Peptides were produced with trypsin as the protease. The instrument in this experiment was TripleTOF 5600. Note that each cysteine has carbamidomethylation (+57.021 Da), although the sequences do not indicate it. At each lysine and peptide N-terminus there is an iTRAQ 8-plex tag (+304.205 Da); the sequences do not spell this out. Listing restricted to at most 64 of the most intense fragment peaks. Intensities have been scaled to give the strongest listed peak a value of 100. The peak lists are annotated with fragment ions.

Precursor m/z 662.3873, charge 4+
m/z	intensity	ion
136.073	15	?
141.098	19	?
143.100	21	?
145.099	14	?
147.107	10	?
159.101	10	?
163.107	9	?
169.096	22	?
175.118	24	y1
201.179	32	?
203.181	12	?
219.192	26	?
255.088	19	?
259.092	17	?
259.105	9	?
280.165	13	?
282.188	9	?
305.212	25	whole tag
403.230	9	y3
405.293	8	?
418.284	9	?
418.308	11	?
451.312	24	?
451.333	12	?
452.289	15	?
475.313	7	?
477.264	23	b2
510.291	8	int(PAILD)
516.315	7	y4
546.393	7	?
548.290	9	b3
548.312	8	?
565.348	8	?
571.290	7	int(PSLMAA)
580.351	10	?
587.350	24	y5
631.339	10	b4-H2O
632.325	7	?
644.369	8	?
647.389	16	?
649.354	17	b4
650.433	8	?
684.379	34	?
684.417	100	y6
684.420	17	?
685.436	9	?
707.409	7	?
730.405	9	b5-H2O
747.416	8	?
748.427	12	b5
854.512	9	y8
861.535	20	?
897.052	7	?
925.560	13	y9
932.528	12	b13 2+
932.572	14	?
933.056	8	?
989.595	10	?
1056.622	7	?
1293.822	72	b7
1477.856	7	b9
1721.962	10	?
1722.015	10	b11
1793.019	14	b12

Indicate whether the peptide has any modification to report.
No, there is none to report.

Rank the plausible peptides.
  GDATVLKPSLMAAVPAILDR, 99%

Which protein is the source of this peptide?
AMP-dependent synthetase/ligase domain-containing protein (Ahy_A07g035595, A0A445CEB1), residues 345 to 364; number of other genes with the same peptide: 1.

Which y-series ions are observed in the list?
y1, y3, y4, y5, y6, y8 and y9.

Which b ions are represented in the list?
b2, b3, b4, b5, b7, b9, b11, b12 and b13.